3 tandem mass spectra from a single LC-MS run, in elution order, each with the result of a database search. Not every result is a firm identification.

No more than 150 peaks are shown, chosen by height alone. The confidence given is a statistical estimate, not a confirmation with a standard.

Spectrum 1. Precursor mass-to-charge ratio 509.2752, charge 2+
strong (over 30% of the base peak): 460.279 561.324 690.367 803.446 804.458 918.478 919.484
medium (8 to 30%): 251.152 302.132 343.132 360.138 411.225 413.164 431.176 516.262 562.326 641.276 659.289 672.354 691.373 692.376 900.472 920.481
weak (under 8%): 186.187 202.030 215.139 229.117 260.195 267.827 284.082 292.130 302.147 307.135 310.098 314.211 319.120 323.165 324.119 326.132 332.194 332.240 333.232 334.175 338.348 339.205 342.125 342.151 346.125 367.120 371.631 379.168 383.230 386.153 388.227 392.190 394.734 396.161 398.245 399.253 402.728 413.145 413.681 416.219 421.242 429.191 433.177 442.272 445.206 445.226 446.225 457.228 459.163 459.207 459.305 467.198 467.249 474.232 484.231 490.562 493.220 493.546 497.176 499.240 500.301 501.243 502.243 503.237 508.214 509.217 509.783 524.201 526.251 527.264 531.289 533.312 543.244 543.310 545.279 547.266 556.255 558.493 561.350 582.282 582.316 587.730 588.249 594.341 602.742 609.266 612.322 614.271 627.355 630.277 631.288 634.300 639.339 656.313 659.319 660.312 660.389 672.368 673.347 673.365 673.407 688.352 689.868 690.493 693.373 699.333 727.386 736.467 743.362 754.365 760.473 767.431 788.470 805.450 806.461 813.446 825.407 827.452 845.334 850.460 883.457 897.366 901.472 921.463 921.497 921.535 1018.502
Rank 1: VDIETEALK
Assignment confidence: high, 99%
Matched intensity: 50%
Cleavage: one end was not made by the enzyme
Order not shown by the fragments: E6-A7, L8-K9
Annotated peaks: 229.117 = internal DI, 260.195 = y2, 314.211 = y3-NH3, 360.138 = internal ETE, 431.176 = internal ETEA, 457.228 = b4, 459.207 = internal DIET, 460.279 = y4, 543.310 = y5-H2O, 561.324 = y5, 562.326 = y5 13C, 672.354 = y6-H2O, 690.367 = y6, 691.373 = y6 13C, 692.376 = y6 13C2, 803.446 = y7, 900.472 = y8-H2O, 901.472 = y8-H2O 13C, 918.478 = y8, 919.484 = y8 13C, 920.481 = y8 13C2

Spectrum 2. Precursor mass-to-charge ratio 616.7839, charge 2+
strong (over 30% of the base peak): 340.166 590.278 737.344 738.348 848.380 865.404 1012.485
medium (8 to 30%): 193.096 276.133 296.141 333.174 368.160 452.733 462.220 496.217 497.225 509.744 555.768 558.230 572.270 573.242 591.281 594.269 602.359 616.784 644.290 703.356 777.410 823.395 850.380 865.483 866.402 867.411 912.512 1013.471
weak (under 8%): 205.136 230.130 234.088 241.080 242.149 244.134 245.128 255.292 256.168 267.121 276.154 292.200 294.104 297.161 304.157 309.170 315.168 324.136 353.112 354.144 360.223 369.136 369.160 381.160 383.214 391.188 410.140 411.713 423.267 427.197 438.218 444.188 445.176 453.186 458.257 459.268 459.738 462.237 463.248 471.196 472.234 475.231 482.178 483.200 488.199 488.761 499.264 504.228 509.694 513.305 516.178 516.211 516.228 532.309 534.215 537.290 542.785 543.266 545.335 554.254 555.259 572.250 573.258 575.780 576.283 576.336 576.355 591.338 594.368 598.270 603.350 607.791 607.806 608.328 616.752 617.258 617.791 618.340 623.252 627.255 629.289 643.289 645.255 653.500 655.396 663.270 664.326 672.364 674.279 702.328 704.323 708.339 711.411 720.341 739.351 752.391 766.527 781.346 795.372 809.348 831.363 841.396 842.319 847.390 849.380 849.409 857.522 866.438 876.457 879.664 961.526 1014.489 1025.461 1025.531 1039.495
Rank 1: (cam)-YFQFQEEGK
Assignment confidence: fairly high, 85%
Matched intensity: 44%
Order not shown by the fragments: E7-K9
Annotated peaks: 193.096 = a1, 276.133 = internal FQ, 315.168 = y3-H2O, 333.174 = y3, 340.166 = a2, 368.160 = b2, 369.160 = b2 13C, 462.220 = y4, 496.217 = b3, 497.225 = b3 13C, 572.270 = y5-H2O, 573.242 = y5-NH3, 590.278 = y5, 591.281 = y5 13C, 616.784 = prec²⁺, 643.289 = b4, 737.344 = y6, 738.348 = y6 13C, 739.351 = y6 13C2, 847.390 = y7-H2O, 848.380 = y7-NH3, 849.380 = y7-NH3 13C, 865.404 = y7, 866.402 = y7 13C, 867.411 = y7 13C2, 1012.485 = y8

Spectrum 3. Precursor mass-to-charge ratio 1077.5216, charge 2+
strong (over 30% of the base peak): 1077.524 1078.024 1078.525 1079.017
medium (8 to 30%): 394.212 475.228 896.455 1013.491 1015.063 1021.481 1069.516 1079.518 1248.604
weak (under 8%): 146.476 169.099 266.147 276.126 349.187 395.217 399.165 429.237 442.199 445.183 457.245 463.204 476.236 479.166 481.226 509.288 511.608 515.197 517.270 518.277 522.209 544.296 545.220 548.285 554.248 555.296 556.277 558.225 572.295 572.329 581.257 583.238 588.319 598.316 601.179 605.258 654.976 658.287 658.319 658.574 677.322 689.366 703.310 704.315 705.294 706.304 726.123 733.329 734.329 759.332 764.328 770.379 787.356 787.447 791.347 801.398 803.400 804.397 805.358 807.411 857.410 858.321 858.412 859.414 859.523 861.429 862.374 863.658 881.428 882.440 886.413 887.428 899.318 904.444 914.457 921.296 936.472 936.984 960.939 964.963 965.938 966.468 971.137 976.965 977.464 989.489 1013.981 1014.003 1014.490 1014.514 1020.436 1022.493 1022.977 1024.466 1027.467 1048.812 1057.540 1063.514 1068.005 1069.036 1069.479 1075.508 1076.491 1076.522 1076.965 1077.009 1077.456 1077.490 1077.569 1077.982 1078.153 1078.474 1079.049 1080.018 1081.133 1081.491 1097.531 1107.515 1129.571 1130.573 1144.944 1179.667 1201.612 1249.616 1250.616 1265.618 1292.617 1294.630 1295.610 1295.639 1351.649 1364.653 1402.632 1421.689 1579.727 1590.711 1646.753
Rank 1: (cam)-APPAPGPASGGSGEVDELFDVK
Assignment confidence: low, 40%
Annotated peaks: 394.212 = b4, 395.217 = b4 13C, 548.285 = b6, 803.400 = b9, 964.963 = y20²⁺, 1013.491 = y21²⁺, 1077.524 = prec²⁺, 1078.024 = prec²⁺ 13C, 1078.525 = prec²⁺ 13C2, 1079.017 = prec²⁺ 13C3, 1294.630 = y12, 1295.639 = y12 13C, 1351.649 = y13, 1646.753 = b18

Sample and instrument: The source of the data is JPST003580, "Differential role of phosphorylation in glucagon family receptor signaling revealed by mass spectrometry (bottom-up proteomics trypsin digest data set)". organism=Homo sapiens. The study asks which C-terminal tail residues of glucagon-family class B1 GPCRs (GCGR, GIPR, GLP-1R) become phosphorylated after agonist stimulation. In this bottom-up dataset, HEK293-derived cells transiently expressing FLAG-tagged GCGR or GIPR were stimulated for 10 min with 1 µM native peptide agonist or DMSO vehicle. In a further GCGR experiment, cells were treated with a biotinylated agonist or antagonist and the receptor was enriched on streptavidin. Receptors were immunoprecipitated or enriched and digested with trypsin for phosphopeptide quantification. Recorded for this sample: strain: FreeStyle 293-F; material: cells; treatment: glucagon (1-29); dose: 1 µM; time: 10 min. Protease: trypsin.